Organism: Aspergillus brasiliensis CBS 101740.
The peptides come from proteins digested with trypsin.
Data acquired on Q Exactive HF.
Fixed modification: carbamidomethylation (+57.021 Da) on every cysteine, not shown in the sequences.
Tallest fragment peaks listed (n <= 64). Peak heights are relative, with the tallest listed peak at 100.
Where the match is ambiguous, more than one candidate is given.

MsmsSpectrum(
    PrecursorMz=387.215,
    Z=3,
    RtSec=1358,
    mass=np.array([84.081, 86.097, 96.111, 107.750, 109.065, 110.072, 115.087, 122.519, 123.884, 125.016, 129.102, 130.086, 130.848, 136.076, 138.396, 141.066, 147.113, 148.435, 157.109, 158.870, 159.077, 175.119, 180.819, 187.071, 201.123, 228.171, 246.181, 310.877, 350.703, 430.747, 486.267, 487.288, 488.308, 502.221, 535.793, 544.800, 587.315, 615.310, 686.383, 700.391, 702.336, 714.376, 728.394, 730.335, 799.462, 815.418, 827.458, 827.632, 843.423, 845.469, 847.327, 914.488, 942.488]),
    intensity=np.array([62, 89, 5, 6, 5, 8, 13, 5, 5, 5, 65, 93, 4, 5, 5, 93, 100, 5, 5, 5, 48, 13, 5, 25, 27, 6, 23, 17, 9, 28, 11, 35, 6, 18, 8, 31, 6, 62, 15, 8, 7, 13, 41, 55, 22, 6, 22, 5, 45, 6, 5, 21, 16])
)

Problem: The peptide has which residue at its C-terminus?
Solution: It is lysine (K).

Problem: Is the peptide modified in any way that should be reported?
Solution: No, none.

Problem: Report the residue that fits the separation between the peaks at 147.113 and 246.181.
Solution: The spacing comes out at 99.068. That corresponds to valine (V), residue mass 99.068.

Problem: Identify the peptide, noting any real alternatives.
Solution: ADITRDELVK (secure, 99%)

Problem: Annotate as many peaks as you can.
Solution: 84.081 imm(K-NH3) | 86.097 imm(L/I) | 129.102 y1-H2O | 130.086 y1-NH3 | 147.113 y1 | 159.077 a2 | 187.071 b2 | 228.171 y2-H2O | 246.181 y2 | 430.747 y7^2 | 486.267 internal-DITR | 487.288 y8^2 | 488.308 y4 | 535.793 y9-H2O^2 | 544.800 y9^2

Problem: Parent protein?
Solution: Stress response protein ish1 (ASPBRDRAFT_125142, A0A1L9UJN0), residues 373 to 382.

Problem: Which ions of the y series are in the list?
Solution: y1, y2, y4, y7, y8 and y9.

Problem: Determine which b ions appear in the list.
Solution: b2.